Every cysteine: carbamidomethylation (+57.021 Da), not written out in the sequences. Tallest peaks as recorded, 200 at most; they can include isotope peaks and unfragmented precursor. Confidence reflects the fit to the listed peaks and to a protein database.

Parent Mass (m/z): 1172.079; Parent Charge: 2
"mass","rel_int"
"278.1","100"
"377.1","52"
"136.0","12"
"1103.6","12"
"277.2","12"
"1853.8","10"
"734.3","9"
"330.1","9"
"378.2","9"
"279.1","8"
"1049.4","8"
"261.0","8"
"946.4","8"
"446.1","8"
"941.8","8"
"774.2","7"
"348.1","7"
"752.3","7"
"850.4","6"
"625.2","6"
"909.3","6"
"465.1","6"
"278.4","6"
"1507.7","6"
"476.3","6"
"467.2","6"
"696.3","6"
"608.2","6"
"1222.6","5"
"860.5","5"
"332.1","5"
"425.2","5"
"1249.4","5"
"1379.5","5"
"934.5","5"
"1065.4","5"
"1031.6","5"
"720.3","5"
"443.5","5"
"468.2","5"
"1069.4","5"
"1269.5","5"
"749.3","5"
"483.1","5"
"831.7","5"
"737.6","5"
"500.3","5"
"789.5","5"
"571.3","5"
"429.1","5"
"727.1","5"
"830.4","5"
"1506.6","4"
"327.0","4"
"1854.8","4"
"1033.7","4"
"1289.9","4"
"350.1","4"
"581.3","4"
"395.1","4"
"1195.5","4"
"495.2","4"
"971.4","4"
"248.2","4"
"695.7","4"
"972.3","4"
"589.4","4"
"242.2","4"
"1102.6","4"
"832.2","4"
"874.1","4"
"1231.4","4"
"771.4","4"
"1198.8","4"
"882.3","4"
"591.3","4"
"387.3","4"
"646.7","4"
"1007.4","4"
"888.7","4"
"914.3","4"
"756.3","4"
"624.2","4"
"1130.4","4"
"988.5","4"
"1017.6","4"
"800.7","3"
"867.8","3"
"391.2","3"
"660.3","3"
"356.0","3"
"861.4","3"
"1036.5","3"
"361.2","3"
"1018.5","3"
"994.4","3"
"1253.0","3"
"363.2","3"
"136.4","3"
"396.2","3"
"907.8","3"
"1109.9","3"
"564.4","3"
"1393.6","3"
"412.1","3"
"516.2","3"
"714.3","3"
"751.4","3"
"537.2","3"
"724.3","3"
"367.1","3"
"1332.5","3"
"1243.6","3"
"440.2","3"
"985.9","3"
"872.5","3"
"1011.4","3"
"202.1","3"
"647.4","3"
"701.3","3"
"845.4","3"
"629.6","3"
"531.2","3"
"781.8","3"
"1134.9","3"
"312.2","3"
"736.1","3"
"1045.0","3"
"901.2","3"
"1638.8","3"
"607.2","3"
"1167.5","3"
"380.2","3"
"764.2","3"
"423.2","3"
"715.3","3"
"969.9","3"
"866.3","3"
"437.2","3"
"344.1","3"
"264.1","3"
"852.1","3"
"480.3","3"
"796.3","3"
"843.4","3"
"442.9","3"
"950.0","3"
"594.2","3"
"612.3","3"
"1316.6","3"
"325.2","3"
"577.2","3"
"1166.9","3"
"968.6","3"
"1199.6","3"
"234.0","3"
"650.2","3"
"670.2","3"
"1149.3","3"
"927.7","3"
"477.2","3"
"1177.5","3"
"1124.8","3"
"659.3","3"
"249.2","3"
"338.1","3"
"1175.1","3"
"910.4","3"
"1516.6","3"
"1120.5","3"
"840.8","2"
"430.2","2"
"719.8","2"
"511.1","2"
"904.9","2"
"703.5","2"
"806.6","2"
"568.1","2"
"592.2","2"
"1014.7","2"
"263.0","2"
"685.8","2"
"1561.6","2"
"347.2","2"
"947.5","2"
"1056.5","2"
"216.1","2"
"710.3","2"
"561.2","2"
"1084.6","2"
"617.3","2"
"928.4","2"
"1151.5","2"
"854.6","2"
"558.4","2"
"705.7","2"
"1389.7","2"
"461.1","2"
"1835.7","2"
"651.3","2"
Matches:
- YNVIPSYFEQNQAEALDLTK: near certain, 99%
Modified residues: none
Elemental formula: C106H159N25O35
Calculated mass: 2342.1430 Da
Bonds covered: 12 of 19
Protein: ABC transporter related (Tery_3394, Q10Z29)
Location: 386-405
Organism: Trichodesmium erythraeum
Measured neutral mass: 2342.143 Da
Order not shown by the fragments: Y1-N2, P5-Q10, T19-K20
Fragment matches: 248.2: y2; 261.0: b2-NH3; 278.1: b2; 361.2: y3; 377.1: b3; 378.2: b3 13C; 476.3: y4; 571.3: y5-H2O; 589.4: y5; 660.3: y6; 789.5: y7; 843.4: y8-NH3; 860.5: y8; 861.4: y8 13C; 971.4: y9-NH3; 988.5: y9; 1102.6: y10; 1853.8: y16; 1854.8: y16 13C

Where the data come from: The analysed material came from Trichodesmium erythraeum IMS101. The sample: strain: IMS101. The digest was prepared with trypsin. Instrument used: Orbitrap Fusion. The fragment scans are low resolution (about ±0.5 m/z).